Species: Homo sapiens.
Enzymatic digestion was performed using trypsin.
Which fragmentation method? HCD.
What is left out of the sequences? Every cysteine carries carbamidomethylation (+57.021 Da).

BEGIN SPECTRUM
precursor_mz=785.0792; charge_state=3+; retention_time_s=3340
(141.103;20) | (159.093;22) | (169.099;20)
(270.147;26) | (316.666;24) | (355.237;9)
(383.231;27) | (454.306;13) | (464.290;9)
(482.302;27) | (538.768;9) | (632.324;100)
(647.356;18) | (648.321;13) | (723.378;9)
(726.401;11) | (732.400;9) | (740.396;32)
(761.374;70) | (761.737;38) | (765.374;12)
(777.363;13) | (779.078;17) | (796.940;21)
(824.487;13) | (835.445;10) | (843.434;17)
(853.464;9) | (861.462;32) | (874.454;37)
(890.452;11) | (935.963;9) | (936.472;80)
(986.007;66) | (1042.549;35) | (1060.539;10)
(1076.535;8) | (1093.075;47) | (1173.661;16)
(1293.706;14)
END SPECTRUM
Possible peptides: {"APTLVWRP[Oxidation]GGELWIEPMGTAR": 0.80, "APTLVWRPGGELW[Oxidation]IEPMGTAR": 0.05, "APTLVWRPGGELWIEPM[Oxidation]GTAR": 0.05}
Same sequence; the site is what is uncertain.
Protein match: Transmembrane protein C16orf54 (C16orf54, Q6UWD8)
Residues: 69-89
Species: Homo sapiens
Neutral mass: 2352.216 Da
Peak labels under the best match:
141.103  a2
159.093  Imm-W
169.099  b2
270.147  b3
316.666  y6^2
355.237  a4
383.231  b4
454.306  a5
464.290  b5-H2O
482.302  b5
632.324  y6
647.356  b12^2
740.396  b13^2
761.374  y7
765.374  y14^2
779.078  precursor-H2O^3
796.940  b14^2
824.487  b7
843.434  y15^2
861.462  b15^2
874.454  y8
936.472  y16^2
986.007  y17^2
1042.549  y18^2
1060.539  y9
1093.075  y19^2
1293.706  b12